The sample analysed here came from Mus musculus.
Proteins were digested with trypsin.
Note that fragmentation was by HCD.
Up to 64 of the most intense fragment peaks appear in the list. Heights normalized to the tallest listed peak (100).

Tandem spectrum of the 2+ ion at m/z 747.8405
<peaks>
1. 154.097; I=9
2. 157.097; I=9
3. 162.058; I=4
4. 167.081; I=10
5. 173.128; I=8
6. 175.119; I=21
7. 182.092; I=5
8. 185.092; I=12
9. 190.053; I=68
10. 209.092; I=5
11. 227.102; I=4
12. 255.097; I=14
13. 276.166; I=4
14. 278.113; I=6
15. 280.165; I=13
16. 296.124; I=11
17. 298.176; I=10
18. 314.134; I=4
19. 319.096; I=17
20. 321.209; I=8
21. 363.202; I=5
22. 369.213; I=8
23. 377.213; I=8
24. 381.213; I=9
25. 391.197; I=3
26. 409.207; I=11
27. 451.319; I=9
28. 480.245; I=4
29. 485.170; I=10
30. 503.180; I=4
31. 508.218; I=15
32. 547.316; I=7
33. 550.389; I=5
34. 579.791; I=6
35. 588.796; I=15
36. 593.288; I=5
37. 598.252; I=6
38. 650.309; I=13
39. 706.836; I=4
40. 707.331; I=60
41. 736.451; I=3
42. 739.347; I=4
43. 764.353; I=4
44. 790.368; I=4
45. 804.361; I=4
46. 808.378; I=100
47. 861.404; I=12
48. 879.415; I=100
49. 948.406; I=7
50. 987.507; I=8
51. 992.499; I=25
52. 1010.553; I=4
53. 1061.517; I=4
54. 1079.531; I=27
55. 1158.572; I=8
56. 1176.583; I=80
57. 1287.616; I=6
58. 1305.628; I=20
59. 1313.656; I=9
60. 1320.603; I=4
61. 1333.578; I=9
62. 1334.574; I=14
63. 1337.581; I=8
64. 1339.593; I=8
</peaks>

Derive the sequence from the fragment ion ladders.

Precursor neutral mass is 1493.666 Da (m/z 747.8405, charge state 2+).

The y ions, taken from the C-terminus, build up from water plus a proton (19.018):
y1 175.119: +156.101 = R
y2 276.166: +101.047 = T
y3 377.213: +101.047 = T
y5 593.288: +216.075 = possibly D + T, or E + S (order not shown)
y6 650.309: +57.021 = G
y7 707.331: +57.022 = G
y8 808.378: +101.047 = T
y9 879.415: +71.037 = A
y10 992.499: +113.084 = L/I
y11 1079.531: +87.032 = S
y12 1176.583: +97.052 = P
y13 1305.628: +129.045 = E
What remains between the final y ion and the whole peptide (MH+)? 189.05 = M(+15.99) with the terminal +42.01

b series from the N-terminal end, starting value H+ (1.007):
b1 190.053: +189.046 = M(+15.99) with the terminal +42.01
b2 319.096: +129.043 = E
b4 503.180: +184.084 = possibly P + S (order not shown)

These singly charged ions give only part of the sequence: (ac)-M(ox)EPSLATGG[216.075 Da]TTR. L = Leu or Ile.

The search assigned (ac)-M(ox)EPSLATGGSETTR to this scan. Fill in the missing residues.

Gap 216.075 -> SE (216.075)
Its calculated mass is 1493.667 Da, and the precursor gives 1493.666.

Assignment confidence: very strong
Explained peaks:
175.12	y1
276.17	y2
377.21	y3
593.29	y5
650.31	y6
707.33	y7
808.38	y8
879.42	y9
992.50	y10
1079.53	y11
1176.58	y12
588.80	y12(2+)
1305.63	y13
190.05	b1
319.10	b2
503.18	b4
790.37	y8-H2O
861.40	y9-H2O
1061.52	y11-H2O
1158.57	y12-H2O
579.79	y12-H2O(2+)
1287.62	y13-H2O
255.10	b2-CH4SO
485.17	b4-H2O
598.25	b5-H2O
162.06	a1
157.10	internal PS-CO
167.08	internal PS-H2O
185.09	internal PS
209.09	internal EP-H2O
227.10	internal EP
280.17	internal PSL-H2O
296.12	internal EPS-H2O
298.18	internal PSL
314.13	internal EPS
369.21	internal PSLA